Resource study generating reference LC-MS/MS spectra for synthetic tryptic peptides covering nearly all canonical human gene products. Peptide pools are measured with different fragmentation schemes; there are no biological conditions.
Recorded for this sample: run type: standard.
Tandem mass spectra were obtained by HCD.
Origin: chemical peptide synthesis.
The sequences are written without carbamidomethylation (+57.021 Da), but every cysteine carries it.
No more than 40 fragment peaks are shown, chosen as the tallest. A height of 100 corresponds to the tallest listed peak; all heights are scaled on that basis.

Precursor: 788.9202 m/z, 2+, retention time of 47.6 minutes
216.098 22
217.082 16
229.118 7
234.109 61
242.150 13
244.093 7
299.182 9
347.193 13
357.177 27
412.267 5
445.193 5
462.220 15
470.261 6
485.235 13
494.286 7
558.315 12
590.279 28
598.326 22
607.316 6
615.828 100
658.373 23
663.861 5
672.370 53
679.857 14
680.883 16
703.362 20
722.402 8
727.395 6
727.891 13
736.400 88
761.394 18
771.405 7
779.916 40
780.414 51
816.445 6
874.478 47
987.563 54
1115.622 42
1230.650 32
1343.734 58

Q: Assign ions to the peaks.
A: 234.109 [y2 +QS], 347.193 [y3 +L], 462.220 [y4 +D], 590.279 [y5 +Q], 703.362 [y6 +L], 816.445 [y7 +L], 299.182 [b3 +AAR], 412.267 [b4 +L], 598.326 [b6 +GE], 761.394 [b7 +Y], 874.478 [b8 +L], 987.563 [b9 +L], 494.286 [b9++], 1115.622 [b10 +Q], 558.315 [b10++], 1230.650 [b11 +D], 615.828 [b11++], 1343.734 [b12 +L], 672.370 [b12++], 736.400 [b13++ +Q], 216.098 [y2-H2O], 217.082 [y2-NH3], 445.193 [y4-NH3], 607.316 [b11-NH3++], 663.861 [b12-NH3++], 727.395 [b13-H2O++], 727.891 [b13-NH3++], 779.916 [precursor-H2O++], 780.414 [precursor-NH3++], 229.118 [int(DL)], 242.150 [int(LQ)], 244.093 [int(QD)], 357.177 [int(LQD)], 470.261 [int(LLQD)], 485.235 [int(QDLQ)]

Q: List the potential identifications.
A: AARLGEYLLQDLQS - 0.99

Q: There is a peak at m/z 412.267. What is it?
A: m/z 412.267 is identified as b4, representing the first 4 residues (AARL), charge 1+.

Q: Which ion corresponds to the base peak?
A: The peak at m/z 615.828 is b11++: the first 11 residues (AARLGEYLLQD), charge 2+.

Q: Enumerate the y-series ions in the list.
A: y2, y3, y4, y5, y6 and y7.

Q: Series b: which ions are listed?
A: b3, b4, b6, b7, b8, b9, b10, b11, b12 and b13.